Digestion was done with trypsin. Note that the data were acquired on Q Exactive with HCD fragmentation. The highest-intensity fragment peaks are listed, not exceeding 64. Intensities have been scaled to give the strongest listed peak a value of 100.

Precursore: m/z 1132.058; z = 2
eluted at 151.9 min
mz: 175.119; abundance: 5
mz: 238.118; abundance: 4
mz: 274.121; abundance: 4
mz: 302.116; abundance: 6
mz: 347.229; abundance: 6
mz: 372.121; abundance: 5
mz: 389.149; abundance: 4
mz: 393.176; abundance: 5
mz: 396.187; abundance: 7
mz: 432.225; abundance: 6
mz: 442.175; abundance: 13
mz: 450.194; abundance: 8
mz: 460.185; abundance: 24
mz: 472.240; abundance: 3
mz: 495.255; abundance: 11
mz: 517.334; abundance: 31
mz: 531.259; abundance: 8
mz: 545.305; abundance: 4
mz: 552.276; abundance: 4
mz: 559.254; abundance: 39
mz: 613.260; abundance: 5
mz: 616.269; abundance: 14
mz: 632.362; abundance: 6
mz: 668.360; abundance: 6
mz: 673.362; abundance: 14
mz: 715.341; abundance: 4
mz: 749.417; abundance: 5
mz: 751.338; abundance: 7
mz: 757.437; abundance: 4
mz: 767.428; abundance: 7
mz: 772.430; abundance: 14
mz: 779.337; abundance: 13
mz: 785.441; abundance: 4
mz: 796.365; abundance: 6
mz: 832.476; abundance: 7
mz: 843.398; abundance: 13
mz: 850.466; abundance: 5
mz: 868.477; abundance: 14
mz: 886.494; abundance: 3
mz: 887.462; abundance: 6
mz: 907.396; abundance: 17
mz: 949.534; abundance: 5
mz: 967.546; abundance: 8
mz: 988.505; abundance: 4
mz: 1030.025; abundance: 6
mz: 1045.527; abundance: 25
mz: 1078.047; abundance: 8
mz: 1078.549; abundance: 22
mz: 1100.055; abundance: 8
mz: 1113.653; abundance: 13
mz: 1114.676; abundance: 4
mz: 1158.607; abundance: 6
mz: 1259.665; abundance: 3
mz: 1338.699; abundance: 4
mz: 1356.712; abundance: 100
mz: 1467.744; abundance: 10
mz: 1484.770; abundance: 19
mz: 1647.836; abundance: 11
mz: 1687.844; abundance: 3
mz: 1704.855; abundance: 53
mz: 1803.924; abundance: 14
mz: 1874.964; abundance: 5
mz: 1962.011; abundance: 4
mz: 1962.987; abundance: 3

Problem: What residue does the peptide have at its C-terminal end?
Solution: It is arginine (R).

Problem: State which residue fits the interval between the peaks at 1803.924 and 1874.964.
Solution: A gap of 71.040 fits alanine (A), residue mass 71.037.

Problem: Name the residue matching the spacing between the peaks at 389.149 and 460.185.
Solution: The peaks are 71.036 apart, matching alanine (A) with residue mass 71.037.

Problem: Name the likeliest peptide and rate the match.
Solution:
1) [Carbamidomethyl]-M[Oxidation]PSAVGYQPTLGTDVGALQER (high, 90%)

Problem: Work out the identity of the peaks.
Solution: 175.119 is y1 | 238.118 is b2-CH4SO | 274.121 is a2 | 302.116 is b2 | 389.149 is b3 | 396.187 is b4-CH4SO | 432.225 is y3 | 442.175 is b4-H2O | 460.185 is b4 | 495.255 is b5-CH4SO | 531.259 is a5 | 545.305 is y4 | 552.276 is b6-CH4SO | 559.254 is b5 | 616.269 is b6 | 673.362 is y6 | 715.341 is b7-CH4SO | 772.430 is y7 | 779.337 is b7 | 843.398 is b8-CH4SO | 887.462 is y8 | 907.396 is b8 | 988.505 is y9 | 1030.025 is y20 2+ | 1045.527 is y10 | 1100.055 is p-CH4SO 2+ | 1158.607 is y11 | 1259.665 is y12 | 1338.699 is y13-H2O | 1356.712 is y13 | 1467.744 is y14-NH3 | 1484.770 is y14 | 1647.836 is y15 | 1704.855 is y16 | 1803.924 is y17 | 1874.964 is y18

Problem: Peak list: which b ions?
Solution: b2, b3, b4, b5, b6, b7 and b8.

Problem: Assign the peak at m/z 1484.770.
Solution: m/z 1484.770 represents y14, namely the last 14 residues (QPTLGTDVGALQER), charge 1+.